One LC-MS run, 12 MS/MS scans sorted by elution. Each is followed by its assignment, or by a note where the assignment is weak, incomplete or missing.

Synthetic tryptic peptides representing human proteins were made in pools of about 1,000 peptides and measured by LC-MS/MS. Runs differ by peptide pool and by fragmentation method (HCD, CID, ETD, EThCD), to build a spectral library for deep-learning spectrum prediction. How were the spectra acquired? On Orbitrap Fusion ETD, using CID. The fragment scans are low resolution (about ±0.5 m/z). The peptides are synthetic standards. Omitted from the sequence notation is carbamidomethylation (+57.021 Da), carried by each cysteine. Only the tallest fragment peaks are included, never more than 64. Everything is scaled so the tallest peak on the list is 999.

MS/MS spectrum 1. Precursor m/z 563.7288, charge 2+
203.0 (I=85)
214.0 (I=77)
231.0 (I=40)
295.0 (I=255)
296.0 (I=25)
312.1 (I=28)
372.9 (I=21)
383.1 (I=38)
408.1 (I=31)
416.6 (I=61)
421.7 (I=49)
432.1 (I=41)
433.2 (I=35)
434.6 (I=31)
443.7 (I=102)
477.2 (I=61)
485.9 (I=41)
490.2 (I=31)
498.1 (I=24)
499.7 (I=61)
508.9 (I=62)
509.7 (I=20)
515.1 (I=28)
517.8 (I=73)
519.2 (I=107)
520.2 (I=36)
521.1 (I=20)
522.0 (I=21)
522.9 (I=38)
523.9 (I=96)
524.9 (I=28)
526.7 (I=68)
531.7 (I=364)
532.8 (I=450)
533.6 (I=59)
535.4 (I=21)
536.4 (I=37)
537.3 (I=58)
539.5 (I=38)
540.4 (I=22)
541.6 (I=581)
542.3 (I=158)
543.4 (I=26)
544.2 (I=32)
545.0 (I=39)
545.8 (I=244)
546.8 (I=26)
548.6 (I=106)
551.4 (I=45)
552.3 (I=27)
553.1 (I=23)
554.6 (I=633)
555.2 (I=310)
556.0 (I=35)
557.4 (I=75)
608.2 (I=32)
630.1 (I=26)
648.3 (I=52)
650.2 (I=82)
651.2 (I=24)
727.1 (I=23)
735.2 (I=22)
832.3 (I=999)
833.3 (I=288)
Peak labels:
mz,ion
832.3,y8
554.6,precursor-H2O(2+)
833.3,y8 13C
295.0,b2
519.2,y5
648.3,y6
432.1,y4
520.2,y5 13C
608.2,b5
735.2,y7
Best hit: M(+15.99)M(+15.99)PSESGAER
Conf.: 99%
Alternative assignments: -
Theoretical neutral mass: 1125.4431 Da | Bonds covered: 5 of 9 | Observed mass: 1125.443 Da | Residues whose order the peaks leave open: G7-R10

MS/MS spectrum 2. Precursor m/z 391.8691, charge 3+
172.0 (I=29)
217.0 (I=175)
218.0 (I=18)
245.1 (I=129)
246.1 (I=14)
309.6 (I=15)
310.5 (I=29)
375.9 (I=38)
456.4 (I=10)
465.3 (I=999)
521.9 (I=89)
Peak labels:
mz,ion
465.3,y8(2+)
217.0,a2 or y3(2+)
245.1,b2
521.9,y9(2+)
310.5,y8(3+)
Best hit: MLPVDGEERK
Conf.: 90%
Alternative assignments: -
Theoretical neutral mass: 1172.5860 Da | Bonds covered: 2 of 9 | Observed mass: 1172.585 Da | Residues whose order the peaks leave open: P3-K10

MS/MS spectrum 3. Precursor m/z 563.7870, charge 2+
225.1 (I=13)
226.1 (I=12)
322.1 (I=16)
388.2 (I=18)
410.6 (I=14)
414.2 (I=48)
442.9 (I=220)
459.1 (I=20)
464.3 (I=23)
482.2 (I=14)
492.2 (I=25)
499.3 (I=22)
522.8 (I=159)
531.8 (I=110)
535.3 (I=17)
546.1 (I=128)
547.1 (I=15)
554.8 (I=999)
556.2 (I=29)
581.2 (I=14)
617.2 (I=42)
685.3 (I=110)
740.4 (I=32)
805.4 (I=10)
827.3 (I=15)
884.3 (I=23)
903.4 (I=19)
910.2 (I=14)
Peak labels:
mz,ion
554.8,precursor-H2O(2+)
442.9,y8(2+)
546.1,y4
414.2,y7(2+)
617.2,y5
492.2,b5-H2O
884.3,y8
499.3,y9(2+)
459.1,y3
547.1,y4 13C
581.2,b6
225.1,b2-H2O
805.4,b8
Best hit: ELGPLASHM(+15.99)R
Conf.: 99%
Alternative assignments: -
Theoretical neutral mass: 1125.5601 Da | Bonds covered: 7 of 9 | Observed mass: 1125.559 Da | Residues whose order the peaks leave open: P4-L5, M9-R10

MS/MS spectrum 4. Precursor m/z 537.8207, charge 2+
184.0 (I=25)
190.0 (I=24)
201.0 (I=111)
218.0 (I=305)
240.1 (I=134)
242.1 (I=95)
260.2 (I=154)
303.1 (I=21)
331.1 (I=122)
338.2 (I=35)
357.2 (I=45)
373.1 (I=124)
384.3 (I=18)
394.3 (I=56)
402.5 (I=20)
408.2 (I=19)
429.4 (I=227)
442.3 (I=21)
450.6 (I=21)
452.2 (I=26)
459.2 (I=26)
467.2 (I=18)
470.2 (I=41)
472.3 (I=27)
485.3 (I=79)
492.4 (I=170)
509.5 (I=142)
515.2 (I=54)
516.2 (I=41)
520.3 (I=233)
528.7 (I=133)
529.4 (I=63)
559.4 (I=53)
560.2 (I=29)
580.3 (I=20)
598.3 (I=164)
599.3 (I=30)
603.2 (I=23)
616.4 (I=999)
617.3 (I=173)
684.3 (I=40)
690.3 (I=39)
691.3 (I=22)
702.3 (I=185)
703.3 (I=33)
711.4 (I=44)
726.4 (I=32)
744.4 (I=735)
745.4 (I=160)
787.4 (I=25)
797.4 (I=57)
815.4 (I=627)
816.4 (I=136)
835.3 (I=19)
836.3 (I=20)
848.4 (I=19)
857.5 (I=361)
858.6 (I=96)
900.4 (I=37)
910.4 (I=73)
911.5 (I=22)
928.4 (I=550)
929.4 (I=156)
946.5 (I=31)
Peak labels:
mz,ion
616.4,y6
744.4,y7
815.4,b8
928.4,b9
857.5,y8
218.0,b2
429.4,y8(2+)
702.3,b7
617.3,y6 13C
598.3,y6-H2O
745.4,y7 13C
929.4,b9 13C
260.2,y2
509.5,y9(2+)
816.4,b8 13C
528.7,precursor-H2O(2+)
373.1,y3 or y7(2+)
331.1,b3
201.0,b2-NH3
858.6,y8 13C
242.1,y2-H2O
910.4,b9-H2O
797.4,b8-H2O
559.4,y5
516.2,b5
684.3,b7-H2O
900.4,a9
703.3,b7 13C
726.4,y7-H2O
472.3,y4
459.2,b4
787.4,a8
190.0,a2
603.2,b6
303.1,a3
Best hit: GCIKGSVLIK
Conf.: 99%
Alternative assignments: -
Theoretical neutral mass: 1073.6267 Da | Bonds covered: 9 of 9 | Observed mass: 1073.627 Da | Residues whose order the peaks leave open: none

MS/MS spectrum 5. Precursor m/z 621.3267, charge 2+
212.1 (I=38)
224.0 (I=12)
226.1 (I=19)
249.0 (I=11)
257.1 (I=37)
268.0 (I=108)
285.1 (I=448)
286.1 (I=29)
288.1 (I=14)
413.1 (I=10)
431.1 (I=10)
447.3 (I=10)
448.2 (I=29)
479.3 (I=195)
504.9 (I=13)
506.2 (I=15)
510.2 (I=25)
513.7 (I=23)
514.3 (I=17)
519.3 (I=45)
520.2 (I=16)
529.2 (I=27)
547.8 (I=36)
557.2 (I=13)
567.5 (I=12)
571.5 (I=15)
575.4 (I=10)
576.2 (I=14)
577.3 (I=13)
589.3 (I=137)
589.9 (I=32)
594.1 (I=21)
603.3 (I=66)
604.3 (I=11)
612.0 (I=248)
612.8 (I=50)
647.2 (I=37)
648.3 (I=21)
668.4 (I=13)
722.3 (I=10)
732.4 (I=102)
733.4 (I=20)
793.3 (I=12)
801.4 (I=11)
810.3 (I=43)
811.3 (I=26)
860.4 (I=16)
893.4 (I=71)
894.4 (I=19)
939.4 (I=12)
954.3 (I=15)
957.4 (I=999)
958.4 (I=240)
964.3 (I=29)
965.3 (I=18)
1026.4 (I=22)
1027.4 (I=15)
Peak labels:
mz,ion
957.4,y8
285.1,b2
612.0,precursor-H2O(2+)
958.4,y8 13C
479.3,y8(2+)
589.3,b5-H2O
268.0,b2-NH3
732.4,y6
257.1,a2
547.8,y9(2+)
510.2,b4
733.4,y6 13C
Best hit: FHPQPM(+15.99)IISR
Conf.: 90%
Alternative assignments: -
Theoretical neutral mass: 1240.6387 Da | Bonds covered: 3 of 9 | Observed mass: 1240.639 Da | Residues whose order the peaks leave open: P3-Q4, P5-R10

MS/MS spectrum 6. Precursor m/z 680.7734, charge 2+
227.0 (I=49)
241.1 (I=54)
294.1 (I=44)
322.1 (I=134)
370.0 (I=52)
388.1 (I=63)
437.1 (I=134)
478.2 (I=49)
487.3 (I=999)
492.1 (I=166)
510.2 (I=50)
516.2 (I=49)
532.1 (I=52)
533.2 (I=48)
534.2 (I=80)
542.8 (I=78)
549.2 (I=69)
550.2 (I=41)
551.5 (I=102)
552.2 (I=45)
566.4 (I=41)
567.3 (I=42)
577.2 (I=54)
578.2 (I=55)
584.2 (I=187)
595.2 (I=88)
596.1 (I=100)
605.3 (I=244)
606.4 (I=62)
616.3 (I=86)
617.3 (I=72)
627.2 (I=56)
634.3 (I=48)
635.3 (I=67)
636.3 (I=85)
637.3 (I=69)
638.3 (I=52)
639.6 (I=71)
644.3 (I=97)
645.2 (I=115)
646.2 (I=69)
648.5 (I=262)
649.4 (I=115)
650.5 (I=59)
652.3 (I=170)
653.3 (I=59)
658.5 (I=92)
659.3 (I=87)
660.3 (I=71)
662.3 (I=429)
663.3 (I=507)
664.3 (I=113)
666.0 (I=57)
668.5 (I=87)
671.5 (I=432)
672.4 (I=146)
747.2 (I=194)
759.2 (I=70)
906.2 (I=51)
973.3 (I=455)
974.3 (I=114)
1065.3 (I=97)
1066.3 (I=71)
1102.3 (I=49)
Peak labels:
mz,ion
487.3,y7(2+)
973.3,y7
671.5,precursor-H2O(2+)
747.2,y5
584.2,y4
437.1,y3
322.1,y2
974.3,y7 13C
596.1,b5-H2O
616.3,y9(2+)
759.2,b6-H2O
388.1,b3
241.1,b2-H2O
370.0,b3-H2O
906.2,b7-H2O
1102.3,y8
Best hit: EEEPEYM(+15.99)DFR
Conf.: 99%
Alternative assignments: -
Theoretical neutral mass: 1359.5289 Da | Bonds covered: 7 of 9 | Observed mass: 1359.532 Da | Residues whose order the peaks leave open: P4-E5, F9-R10

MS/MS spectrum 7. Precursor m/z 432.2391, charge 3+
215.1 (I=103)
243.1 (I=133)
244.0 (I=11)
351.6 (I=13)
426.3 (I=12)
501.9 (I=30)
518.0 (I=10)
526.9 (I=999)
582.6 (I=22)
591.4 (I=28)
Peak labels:
mz,ion
526.9,y8(2+)
243.1,b2
215.1,a2
591.4,y9(2+)
582.6,y9-H2O(2+)
Best hit: LEPFQKELYK
Conf.: 60%
Alternative assignments: -
Observed mass: 1293.695 Da

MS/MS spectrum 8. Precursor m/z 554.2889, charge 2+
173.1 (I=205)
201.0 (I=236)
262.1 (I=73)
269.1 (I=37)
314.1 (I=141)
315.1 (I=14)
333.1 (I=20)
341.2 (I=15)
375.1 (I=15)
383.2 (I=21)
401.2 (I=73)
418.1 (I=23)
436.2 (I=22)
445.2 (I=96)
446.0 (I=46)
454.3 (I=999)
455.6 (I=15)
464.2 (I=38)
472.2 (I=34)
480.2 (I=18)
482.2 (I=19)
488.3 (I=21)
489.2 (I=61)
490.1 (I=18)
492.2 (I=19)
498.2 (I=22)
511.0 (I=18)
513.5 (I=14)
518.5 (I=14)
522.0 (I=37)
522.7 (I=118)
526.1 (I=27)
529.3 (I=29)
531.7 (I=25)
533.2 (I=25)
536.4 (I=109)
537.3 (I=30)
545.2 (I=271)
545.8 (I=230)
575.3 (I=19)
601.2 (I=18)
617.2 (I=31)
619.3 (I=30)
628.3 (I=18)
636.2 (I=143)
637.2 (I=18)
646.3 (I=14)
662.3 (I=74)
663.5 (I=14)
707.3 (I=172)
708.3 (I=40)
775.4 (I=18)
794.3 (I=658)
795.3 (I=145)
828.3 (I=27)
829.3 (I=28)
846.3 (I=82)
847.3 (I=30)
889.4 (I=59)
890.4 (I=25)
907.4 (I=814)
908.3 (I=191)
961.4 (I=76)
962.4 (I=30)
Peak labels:
mz,ion
454.3,y8(2+)
907.4,y8
794.3,y7
545.2,precursor-H2O(2+)
201.0,b2
173.1,a2
908.3,y8 13C
707.3,y6
795.3,y7 13C
636.2,y5
314.1,b3
445.2,y8-H2O(2+)
846.3,b8
961.4,b9
262.1,y2
401.2,b4
489.2,y4
889.4,y8-H2O
708.3,y6 13C
847.3,b8 13C
619.3,b6
962.4,b9 13C
829.3,b8-NH3
828.3,b8-H2O
383.2,b4-H2O
637.2,y5 13C
490.1,y4 13C
375.1,y3
Best hit: SILSAM(+15.99)NLDK
Conf.: 99%
Alternative assignments: -
Theoretical neutral mass: 1106.5642 Da | Bonds covered: 8 of 9 | Observed mass: 1106.563 Da | Residues whose order the peaks leave open: S1-I2

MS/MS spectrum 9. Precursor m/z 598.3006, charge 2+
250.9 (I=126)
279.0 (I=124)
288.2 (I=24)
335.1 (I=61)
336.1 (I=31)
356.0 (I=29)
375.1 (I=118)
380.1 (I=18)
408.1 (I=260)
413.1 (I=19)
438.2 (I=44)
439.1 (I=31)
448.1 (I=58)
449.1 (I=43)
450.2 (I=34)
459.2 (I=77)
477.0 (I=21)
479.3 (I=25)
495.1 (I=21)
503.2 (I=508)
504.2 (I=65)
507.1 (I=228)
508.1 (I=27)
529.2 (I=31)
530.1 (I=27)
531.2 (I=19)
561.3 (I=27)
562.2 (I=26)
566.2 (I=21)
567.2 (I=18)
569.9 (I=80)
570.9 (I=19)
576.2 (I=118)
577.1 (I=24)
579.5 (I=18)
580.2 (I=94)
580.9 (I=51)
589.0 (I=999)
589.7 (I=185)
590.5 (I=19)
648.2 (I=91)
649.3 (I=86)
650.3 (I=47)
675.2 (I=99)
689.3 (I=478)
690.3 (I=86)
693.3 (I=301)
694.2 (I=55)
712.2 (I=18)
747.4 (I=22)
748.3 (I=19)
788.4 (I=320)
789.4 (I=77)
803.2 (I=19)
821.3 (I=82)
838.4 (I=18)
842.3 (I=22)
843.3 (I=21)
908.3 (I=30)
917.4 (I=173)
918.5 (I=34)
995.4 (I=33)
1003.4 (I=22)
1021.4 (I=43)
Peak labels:
mz,ion
589.0,precursor-H2O(2+)
503.2,y4
689.3,y6
788.4,y7
693.3,b6
408.1,b3
507.1,b4
917.4,y8
250.9,a2
279.0,b2
375.1,y3
576.2,b5-H2O
675.2,b6-H2O
690.3,y6 13C
821.3,b7
459.2,y8(2+)
789.4,y7 13C
504.2,y4 13C
694.2,b6 13C
1021.4,b9
918.5,y8 13C
908.3,b8
508.1,b4 13C
288.2,y2
577.1,b5-H2O 13C
1003.4,b9-H2O
566.2,a5
380.1,a3
Best hit: DYEVSVQSLR
Conf.: 99%
Alternative assignments: -
Theoretical neutral mass: 1194.5881 Da | Bonds covered: 7 of 9 | Observed mass: 1194.587 Da | Residues whose order the peaks leave open: D1-Y2, S5-V6

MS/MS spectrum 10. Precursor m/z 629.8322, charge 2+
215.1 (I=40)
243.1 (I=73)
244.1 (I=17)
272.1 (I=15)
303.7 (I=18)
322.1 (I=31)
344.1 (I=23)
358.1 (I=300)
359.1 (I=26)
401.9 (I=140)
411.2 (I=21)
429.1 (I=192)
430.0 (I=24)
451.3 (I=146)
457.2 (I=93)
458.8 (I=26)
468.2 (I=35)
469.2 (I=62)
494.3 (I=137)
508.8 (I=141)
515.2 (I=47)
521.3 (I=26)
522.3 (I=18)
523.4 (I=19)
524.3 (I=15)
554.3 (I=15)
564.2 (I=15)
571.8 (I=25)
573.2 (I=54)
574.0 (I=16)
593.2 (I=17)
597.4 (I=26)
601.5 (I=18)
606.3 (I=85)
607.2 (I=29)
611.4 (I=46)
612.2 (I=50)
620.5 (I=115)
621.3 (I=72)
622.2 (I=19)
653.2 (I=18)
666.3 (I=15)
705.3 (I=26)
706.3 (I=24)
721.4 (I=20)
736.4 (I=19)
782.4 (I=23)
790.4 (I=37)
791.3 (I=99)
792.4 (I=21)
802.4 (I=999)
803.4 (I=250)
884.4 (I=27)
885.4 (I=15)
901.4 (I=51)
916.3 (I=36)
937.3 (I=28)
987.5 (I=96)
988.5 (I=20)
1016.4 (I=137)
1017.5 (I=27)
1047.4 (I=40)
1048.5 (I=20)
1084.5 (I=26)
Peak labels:
mz,ion
802.4,y6
358.1,b3
803.4,y6 13C
429.1,a4
451.3,y7(2+) or y3-H2O
508.8,y8(2+)
401.9,y6(2+)
1016.4,y8
620.5,precursor-H2O(2+)
457.2,b4
606.3,y4
243.1,b2
469.2,y3
573.2,y9(2+)
901.4,y7
215.1,a2
790.4,b7
322.1,y2
607.2,y4 13C
937.3,b8
884.4,y7-NH3
1017.5,y8 13C
359.1,b3 13C
1084.5,b9
705.3,y5
554.3,b5
885.4,y7-NH3 13C
Best hit: LEDVPVHFFR
Conf.: 99%
Alternative assignments: -
Theoretical neutral mass: 1257.6506 Da | Bonds covered: 9 of 9 | Observed mass: 1257.650 Da | Residues whose order the peaks leave open: none

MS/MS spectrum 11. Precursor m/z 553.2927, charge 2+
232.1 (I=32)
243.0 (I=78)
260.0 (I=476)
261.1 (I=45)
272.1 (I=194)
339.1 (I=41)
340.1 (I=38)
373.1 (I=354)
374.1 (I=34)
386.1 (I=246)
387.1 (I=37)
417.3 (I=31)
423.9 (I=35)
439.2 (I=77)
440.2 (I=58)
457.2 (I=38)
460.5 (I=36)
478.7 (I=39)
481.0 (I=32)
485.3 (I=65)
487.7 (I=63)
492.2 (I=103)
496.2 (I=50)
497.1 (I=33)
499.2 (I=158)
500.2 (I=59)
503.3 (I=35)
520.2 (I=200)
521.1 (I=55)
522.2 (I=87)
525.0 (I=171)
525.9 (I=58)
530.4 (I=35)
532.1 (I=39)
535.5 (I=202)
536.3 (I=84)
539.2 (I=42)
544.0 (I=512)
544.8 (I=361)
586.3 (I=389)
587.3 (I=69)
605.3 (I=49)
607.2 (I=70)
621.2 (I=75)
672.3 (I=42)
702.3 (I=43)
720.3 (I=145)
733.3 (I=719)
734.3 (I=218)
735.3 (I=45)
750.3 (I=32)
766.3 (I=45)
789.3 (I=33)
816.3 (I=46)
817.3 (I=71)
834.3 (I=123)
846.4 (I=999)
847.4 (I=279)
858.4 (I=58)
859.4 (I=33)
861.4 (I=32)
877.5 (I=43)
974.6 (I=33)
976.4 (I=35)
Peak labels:
mz,ion
846.4,y7
733.3,y6
544.0,precursor-H2O(2+)
260.0,b2
586.3,y5
373.1,b3
847.4,y7 13C
386.1,y3
734.3,y6 13C
520.2,b4
272.1,y2
499.2,y4
720.3,b6
834.3,b7
492.2,a4
243.0,b2-NH3
817.3,b7-NH3
607.2,b5
587.3,y5 13C
487.7,y8(2+)
500.2,y4 13C
521.1,b4 13C
816.3,b7-H2O
702.3,b6-H2O
387.1,y3 13C
503.3,b4-NH3
374.1,b3 13C
974.6,y8
232.1,a2
Best hit: MQLFSLNPR
Conf.: 99%
Alternative assignments: -
Theoretical neutral mass: 1104.5750 Da | Bonds covered: 7 of 8 | Observed mass: 1104.571 Da | Residues whose order the peaks leave open: P8-R9

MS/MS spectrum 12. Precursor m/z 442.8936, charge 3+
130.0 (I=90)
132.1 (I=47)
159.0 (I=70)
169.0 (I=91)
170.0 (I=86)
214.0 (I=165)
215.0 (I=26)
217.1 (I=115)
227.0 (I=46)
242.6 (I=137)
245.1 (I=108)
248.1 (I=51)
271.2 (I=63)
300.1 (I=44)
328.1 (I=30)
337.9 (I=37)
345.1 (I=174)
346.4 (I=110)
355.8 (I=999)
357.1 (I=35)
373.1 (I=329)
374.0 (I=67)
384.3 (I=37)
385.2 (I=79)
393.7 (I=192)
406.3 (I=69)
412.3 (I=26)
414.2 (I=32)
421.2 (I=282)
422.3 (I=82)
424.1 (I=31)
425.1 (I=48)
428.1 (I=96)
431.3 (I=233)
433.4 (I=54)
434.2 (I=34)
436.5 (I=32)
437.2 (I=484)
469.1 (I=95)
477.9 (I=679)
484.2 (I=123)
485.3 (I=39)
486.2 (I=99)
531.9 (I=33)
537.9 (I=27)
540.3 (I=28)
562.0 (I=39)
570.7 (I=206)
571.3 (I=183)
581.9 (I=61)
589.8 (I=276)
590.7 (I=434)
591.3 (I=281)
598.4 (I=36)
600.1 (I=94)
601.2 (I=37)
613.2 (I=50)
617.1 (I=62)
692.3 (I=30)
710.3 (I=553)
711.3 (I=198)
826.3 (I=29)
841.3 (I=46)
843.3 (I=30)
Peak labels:
mz,ion
355.8,y6(2+)
477.9,y8(2+)
710.3,y6
437.2,precursor-H2O(3+)
590.7,b9(2+)
373.1,b2
421.2,y7(2+)
570.7,y9(2+)
711.3,y6 13C
345.1,a2
242.6,y4(2+)
484.2,y4
486.2,b3
130.0,y1-NH3
385.2,y3
374.0,b2 13C
617.1,b4
248.1,y2
613.2,y5
841.3,y7
485.3,y4 13C
843.3,b6
540.3,b8(2+)
Best hit: WWLMPEVHTK
Conf.: 99%
Alternative assignments: -
Theoretical neutral mass: 1325.6591 Da | Bonds covered: 9 of 9 | Observed mass: 1325.659 Da | Residues whose order the peaks leave open: none